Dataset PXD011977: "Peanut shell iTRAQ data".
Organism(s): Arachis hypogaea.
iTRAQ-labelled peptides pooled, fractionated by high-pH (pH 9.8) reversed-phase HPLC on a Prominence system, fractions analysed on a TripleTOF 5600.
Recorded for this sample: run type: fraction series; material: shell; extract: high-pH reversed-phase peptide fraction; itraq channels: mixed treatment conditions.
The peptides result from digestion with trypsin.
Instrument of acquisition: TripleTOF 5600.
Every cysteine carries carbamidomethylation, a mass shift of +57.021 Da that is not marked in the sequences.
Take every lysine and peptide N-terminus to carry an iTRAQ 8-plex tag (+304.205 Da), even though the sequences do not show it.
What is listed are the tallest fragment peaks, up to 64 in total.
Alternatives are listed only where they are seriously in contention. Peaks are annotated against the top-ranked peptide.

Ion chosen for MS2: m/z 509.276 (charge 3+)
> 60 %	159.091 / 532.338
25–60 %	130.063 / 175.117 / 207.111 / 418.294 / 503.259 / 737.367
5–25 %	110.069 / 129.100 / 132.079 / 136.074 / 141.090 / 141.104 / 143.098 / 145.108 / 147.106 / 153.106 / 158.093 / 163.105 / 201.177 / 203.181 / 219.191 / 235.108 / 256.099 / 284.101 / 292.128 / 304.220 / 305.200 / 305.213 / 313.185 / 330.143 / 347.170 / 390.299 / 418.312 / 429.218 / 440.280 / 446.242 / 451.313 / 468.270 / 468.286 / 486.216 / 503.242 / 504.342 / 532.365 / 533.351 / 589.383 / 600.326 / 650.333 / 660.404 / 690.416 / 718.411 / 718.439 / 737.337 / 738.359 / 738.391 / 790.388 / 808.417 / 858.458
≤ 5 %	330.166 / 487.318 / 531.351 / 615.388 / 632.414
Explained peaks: immonium W (159.09), b2 (532.34), y1 (175.12), y7 (737.37), y5 (503.26), b1 (418.29), y3 (347.17), intact tag (305.21), a2 (504.34), y6 (650.33), y3-NH3 (330.14), int(SF) (235.11), y1-NH3 (158.09), a1 (390.30), a3 (690.42), int(SFG) (292.13), b3 (718.41), y8-H2O (790.39), y4 (446.24)
ID: LNWASFGVGDR
Match confidence: almost certain, 99%
Not ruled out: none in contention
Modifications: only the fixed ones | Intensity explained: 50% | Cleavages seen: 9 of 10 | Residues whose order the peaks leave open: G9-D10